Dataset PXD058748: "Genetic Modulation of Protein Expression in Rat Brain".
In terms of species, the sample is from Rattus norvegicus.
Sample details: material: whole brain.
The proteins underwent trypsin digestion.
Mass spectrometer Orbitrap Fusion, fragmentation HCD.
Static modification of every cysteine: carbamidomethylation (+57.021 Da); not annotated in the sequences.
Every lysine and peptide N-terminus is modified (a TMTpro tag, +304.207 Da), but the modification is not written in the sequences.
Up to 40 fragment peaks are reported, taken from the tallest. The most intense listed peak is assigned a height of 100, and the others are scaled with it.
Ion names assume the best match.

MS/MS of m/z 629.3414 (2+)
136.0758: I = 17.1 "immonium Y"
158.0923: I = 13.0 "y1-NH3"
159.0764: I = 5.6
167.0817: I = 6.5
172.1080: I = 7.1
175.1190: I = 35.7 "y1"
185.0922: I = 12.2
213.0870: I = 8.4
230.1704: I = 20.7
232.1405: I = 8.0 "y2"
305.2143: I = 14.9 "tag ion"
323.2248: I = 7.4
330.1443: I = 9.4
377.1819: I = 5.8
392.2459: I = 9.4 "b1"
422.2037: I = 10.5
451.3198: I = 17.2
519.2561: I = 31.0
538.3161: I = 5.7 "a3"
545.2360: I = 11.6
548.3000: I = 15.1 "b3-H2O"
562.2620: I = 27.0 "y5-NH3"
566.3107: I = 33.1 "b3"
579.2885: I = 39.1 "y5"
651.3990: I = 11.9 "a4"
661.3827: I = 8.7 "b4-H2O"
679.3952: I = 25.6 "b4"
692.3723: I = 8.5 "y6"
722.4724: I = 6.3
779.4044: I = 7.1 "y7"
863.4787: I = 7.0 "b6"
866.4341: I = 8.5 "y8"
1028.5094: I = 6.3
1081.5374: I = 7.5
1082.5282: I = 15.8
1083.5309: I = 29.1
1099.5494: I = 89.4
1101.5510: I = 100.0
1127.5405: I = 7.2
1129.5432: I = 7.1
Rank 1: SSSLPSYGR - 0.99
Chemical formula: C48[13C]7H89N13[15N]2O18
Matched intensity: 41%
Cleavages seen: 7 of 8
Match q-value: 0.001
Order not shown by the fragments: P5-S6